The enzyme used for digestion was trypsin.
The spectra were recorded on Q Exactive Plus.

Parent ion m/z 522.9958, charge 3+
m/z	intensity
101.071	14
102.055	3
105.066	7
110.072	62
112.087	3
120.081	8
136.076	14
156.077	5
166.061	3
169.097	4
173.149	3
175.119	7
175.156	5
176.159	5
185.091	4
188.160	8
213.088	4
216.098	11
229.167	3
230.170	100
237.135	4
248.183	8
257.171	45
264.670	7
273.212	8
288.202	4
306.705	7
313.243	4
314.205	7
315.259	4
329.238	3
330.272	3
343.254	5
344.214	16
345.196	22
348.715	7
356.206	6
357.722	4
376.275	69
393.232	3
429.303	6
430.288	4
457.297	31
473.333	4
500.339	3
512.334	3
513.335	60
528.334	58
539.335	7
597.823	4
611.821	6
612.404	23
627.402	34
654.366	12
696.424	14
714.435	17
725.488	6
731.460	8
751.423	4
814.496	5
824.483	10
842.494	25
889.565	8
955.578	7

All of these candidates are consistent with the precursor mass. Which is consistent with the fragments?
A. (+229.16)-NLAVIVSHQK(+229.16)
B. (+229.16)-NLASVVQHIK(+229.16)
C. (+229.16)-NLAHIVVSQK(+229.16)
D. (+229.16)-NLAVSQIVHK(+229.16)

Answer: D
Series b and y, matched ions: 5 for A, 5 for B, 4 for C and 13 for D.

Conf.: secure, 99%
Interpreted peaks: Q immonium = 101.071, H immonium = 110.072, internal SQ = 216.098, intact tag = 230.170, internal VH = 237.135, y2^2 = 257.171, y3^2 = 306.705, b1 = 344.214, y1 = 376.275, a2 = 429.303, b2 = 457.297, a3 = 500.339, y2 = 513.335, b3 = 528.334, y3 = 612.404, b4 = 627.402, b5-18 = 696.424, b5 = 714.435, y4 = 725.488, a6 = 814.496, b6-18 = 824.483, b6 = 842.494, b7 = 955.578